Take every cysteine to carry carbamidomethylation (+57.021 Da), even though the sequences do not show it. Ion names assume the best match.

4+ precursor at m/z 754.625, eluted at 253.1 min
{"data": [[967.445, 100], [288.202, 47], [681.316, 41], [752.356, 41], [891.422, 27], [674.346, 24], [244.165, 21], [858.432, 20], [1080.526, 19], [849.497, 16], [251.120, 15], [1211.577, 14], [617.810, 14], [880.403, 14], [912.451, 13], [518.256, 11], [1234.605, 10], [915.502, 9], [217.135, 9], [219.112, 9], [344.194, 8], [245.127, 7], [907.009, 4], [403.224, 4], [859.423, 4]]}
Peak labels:
288.202  y2 +LR
403.224  y3 +D
518.256  y4 +D
681.316  y5 +Y
752.356  y6 +A
880.403  y7 +Q
967.445  y8 +S
1080.526  y9 +I
1211.577  y10 +M
219.112  b2 +AF
891.422  b8
1234.605  b11 +PFV
617.810  b11++
674.346  b12++ +L
251.120  y4-NH3++
217.135  int(PF-CO)
245.127  int(PF)
344.194  int(PFV)
Assignment: AFADKQETPFVLIDTQMISQAYDDLR (secure)
Modified residues: none; Molecular formula: C134H207N33O44S; Intensity explained: 83%; Measured neutral mass: 3014.471 Da; Stretches of unproven order: A1-F2, A3-T8, P9-V11, I13-Q16, L25-R26

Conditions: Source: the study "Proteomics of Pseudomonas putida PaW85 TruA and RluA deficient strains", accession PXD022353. Sample species: Pseudomonas putida KT2440. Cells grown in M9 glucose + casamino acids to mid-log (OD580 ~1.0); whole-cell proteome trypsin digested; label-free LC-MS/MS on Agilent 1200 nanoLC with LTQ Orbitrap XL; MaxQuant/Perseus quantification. Sample details: strain: PaW85 (KT2440 isogenic); material: whole cells; genotype: truA deletion; medium: M9 glucose + casamino acids; time: mid-log phase. Digest: trypsin. Mass spectrometer: LTQ Orbitrap XL.